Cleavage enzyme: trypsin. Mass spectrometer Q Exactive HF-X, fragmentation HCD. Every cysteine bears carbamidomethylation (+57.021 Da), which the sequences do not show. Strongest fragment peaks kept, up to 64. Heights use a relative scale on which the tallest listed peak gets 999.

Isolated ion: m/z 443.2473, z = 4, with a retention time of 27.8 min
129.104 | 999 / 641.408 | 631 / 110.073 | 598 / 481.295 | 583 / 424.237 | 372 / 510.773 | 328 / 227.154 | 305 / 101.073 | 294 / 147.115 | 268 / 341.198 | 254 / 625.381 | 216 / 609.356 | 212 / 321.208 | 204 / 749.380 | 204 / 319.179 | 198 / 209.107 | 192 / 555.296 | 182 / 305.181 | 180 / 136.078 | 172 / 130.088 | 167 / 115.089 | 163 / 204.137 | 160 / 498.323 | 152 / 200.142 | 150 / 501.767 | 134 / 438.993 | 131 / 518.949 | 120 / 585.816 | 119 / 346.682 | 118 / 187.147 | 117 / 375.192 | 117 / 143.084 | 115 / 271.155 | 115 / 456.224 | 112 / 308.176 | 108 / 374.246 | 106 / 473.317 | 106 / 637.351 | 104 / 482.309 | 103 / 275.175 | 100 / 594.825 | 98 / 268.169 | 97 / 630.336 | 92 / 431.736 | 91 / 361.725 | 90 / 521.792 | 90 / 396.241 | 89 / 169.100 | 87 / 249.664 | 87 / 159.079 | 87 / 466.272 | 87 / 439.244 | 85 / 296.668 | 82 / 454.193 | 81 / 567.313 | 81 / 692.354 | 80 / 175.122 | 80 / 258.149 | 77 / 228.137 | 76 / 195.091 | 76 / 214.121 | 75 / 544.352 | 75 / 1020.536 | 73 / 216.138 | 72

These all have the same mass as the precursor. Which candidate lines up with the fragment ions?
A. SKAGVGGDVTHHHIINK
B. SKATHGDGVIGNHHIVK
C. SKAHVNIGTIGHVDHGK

Chosen: C (SKAHVNIGTIGHVDHGK). b and y ions matched: 4 for A, 4 for B and 18 for C.

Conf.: high
Peak annotations: 129.10 y1-H2O, 110.07 immonium H, 424.24 b4, 510.77 y10++, 147.12 y1, 341.20 y3, 609.36 a6, 749.38 y7, 319.18 b6++, 555.30 y5, 130.09 y1-NH3, 204.14 y2, 501.77 y10-H2O++, 438.99 precursor-NH3++++, 518.95 y15+++, 346.68 y6++, 375.19 y7++, 456.22 y4, 308.18 internal AHV, 637.35 b6, 431.74 y8++, 396.24 a4, 439.24 precursor-NH3++++ iso1, 567.31 y11++, 692.35 y6, 1020.54 y10, 216.14 b2